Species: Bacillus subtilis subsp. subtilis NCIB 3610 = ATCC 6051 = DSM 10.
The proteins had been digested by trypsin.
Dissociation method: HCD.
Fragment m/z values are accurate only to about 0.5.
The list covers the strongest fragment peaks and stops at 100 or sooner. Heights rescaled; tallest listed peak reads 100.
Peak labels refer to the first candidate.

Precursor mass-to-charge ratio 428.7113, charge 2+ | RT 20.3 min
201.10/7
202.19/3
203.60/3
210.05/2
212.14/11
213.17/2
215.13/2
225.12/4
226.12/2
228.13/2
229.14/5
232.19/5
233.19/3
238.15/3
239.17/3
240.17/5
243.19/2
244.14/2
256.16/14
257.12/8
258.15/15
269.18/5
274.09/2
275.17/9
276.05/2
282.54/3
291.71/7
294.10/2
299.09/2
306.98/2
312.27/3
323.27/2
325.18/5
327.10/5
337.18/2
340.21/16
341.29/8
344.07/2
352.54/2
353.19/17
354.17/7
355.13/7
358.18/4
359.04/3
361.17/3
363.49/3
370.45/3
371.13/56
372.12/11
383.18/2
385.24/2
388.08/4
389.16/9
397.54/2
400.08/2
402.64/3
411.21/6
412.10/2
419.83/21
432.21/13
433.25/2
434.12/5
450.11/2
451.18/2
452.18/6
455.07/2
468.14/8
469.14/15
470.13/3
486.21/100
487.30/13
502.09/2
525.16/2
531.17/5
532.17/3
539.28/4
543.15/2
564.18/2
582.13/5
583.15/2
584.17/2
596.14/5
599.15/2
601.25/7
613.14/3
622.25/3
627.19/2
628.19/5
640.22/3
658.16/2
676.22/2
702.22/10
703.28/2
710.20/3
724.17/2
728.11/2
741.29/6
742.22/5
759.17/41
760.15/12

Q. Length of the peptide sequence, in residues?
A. It contains 7 residues.

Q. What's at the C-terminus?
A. Lysine, i.e. K.

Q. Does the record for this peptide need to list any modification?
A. No reportable modification.

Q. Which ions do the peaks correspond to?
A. 486.21 y4 | 258.15 b2 | 240.17 b2-18 | 353.19 b3-18 or y3-18 | 371.13 b3 or y3 | 469.14 b4-17 or y4-17 | 419.83 prec-18^2 | 487.30 y4 isotope

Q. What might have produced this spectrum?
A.
1. QELDSHK | confident, 98%

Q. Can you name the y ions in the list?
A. y4.